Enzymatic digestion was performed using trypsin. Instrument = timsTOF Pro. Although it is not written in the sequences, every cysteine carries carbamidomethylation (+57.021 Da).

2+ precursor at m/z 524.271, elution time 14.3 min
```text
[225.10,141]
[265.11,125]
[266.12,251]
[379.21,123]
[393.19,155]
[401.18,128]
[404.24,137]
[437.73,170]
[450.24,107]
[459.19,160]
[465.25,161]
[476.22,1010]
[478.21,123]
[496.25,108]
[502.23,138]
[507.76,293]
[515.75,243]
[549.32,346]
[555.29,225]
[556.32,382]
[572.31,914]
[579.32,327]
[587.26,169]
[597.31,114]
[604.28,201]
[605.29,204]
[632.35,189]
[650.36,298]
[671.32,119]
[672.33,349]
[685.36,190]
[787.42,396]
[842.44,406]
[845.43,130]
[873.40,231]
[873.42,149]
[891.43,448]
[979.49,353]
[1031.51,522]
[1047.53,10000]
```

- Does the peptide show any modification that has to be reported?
  None to report.

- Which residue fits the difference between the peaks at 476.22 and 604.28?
  The difference is 128.06, which corresponds to glutamine (Q), residue mass 128.06.

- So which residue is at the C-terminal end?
  Arginine [R].

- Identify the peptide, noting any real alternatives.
  #1 RFGDQPTAR (confidence 0.99)

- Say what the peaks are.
  1047.53 precursor, 476.22 b4, 572.31 y5, 891.43 y8, 515.75 precursor-NH3²⁺, 555.29 y5-NH3, 604.28 b5, 587.26 b5-NH3, 459.19 b4-NH3, 873.42 b8, 845.43 a8

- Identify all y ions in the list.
  y5 and y8.

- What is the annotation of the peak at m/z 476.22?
  Identity of m/z 476.22: b4 - the first 4 residues (RFGD), charge 1+.

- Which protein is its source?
  Phosphoenolpyruvate carboxylase (ppc, Q9A871), residues 652 to 660.

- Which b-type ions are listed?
  b4, b5 and b8.